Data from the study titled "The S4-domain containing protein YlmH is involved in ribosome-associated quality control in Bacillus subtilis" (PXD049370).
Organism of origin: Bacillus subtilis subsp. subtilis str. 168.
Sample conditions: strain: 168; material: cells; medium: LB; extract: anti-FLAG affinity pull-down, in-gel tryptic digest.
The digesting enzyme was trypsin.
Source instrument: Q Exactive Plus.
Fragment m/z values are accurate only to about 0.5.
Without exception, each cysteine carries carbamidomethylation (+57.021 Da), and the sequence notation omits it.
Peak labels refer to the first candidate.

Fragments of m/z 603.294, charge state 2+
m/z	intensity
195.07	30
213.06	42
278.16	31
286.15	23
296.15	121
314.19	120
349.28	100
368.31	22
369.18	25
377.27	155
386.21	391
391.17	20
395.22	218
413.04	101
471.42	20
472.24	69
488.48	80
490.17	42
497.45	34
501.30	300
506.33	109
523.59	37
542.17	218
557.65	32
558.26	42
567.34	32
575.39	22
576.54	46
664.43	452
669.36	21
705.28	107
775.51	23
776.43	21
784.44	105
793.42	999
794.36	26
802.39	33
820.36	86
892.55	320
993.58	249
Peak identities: 195.07 -> b2-H2O, 213.06 -> b2, 286.15 -> a3, 296.15 -> b3-H2O, 314.19 -> b3, 368.31 -> y3-H2O, 369.18 -> y3-NH3, 386.21 -> y3, 395.22 -> b4-H2O, 413.04 -> b4, 488.48 -> y8-H2O^2, 497.45 -> y8^2, 501.30 -> y4, 542.17 -> b5, 664.43 -> y5, 705.28 -> b6, 775.51 -> y6-H2O, 793.42 -> y6, 794.36 -> y6 iso1, 802.39 -> b7-H2O, 820.36 -> b7, 892.55 -> y7, 993.58 -> y8
Top hit: [Acetyl]-VATVEYDPNR (85%)
Modified residues: acetylation on the N-terminus; Elemental formula: C52H80N14O19; Monoisotopic mass: 1204.5724 Da; Protein: Large ribosomal subunit protein uL2 (rplB, P42919); Residues whose order the peaks leave open: V1-A2, P8-R10